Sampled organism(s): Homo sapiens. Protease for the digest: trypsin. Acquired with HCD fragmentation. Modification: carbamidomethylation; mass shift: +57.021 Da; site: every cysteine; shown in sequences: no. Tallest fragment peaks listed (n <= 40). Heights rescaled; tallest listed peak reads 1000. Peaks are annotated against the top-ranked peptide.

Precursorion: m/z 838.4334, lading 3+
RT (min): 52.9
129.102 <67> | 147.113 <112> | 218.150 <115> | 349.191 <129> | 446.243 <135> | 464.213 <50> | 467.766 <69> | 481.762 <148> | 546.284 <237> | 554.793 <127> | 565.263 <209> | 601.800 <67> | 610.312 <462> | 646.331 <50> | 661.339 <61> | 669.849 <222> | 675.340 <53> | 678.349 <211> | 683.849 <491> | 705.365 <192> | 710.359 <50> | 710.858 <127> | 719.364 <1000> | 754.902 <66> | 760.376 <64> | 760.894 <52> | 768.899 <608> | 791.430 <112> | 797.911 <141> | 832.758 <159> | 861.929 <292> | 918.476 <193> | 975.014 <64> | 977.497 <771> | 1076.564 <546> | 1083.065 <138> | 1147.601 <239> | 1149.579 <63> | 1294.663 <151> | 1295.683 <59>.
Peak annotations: 147.113 y1 +K; 218.150 y2 +A; 349.191 y3 +M; 464.213 y4 +D; 565.263 y5 +T; 678.349 y6 +I; 791.430 y7 +I; 977.497 y9 +GE; 1076.564 y10 +V; 1147.601 y11 +A; 1294.663 y12 +F; 446.243 b8++; 481.762 b9++ +A; 546.284 b10++ +E; 610.312 b11++ +Q; 683.849 b12++ +F; 719.364 b13++ +A; 768.899 b14++ +V; 861.929 b16++ +GE; 918.476 b17++ +I; 975.014 b18++ +I; 129.102 y1-H2O; 601.800 b11-NH3++; 675.340 b12-NH3++; 710.359 b13-H2O++; 710.858 b13-NH3++; 832.758 precursor-NH3+++
Assignment: (pyro)-QSSAKRHLAEQFAVGEIITDMAK, probability 99%
Modifications: cyclisation to pyroglutamate on the N-terminus | Formula: C109H177N31O35S | Intensity explained: 84% | Bonds covered: 14 of 22 | Organism: Homo sapiens | Stretches of unproven order: Q1-L8, G15-E16